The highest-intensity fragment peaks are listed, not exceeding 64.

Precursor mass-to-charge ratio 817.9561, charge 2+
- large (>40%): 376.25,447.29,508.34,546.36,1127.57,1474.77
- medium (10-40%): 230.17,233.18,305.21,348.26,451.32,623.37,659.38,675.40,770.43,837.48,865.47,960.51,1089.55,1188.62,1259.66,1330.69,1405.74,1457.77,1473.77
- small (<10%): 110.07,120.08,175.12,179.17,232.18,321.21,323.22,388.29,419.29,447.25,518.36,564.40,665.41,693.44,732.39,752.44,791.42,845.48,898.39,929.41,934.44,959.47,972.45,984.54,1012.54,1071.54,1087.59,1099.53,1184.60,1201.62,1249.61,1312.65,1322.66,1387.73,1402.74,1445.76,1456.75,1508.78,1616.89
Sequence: [+304.2071]-AAVEW[+3.9949]FDGK[+304.2071]
Match confidence: 90%
Other possibilities: -
Modified residues: a TMTpro tag on the N-terminus, oxidation to kynurenine on W5 and a TMTpro tag on K9 | Elemental formula: C63[13C]14H117N13[15N]4O21 | Explained intensity: 63% | Cleavages seen: 8 of 8 | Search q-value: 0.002 | Protein: RNA-binding protein EWS (Ewsr1, Q61545) | Residues: 424-432 | Species: Mus musculus | Observed mass: 1633.898 Da | Residues whose order the peaks leave open: none
Peak assignments:
120.08 → Imm-F
305.21 → tag ion
348.26 → a1
376.25 → b1
419.29 → a2
447.29 → b2
451.32 → y1
508.34 → y2
518.36 → a3
546.36 → b3
623.37 → y3
675.40 → b4
770.43 → y4
837.48 → a5
865.47 → b5
960.51 → y5
984.54 → a6
1012.54 → b6
1071.54 → y6-H2O
1089.55 → y6
1127.57 → b7
1184.60 → b8
1188.62 → y7
1259.66 → y8

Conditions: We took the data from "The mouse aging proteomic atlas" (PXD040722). Sample from Mus musculus. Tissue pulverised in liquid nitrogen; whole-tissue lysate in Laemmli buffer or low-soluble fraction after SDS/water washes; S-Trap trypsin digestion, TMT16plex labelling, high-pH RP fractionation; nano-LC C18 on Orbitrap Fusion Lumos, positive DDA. Sample conditions: strain: C57BL/6J; genotype: wild type; mixed in run: ages 6, 15, 24 and 30 months. Proteolysis: trypsin. Note that the instrument was Orbitrap Fusion Lumos.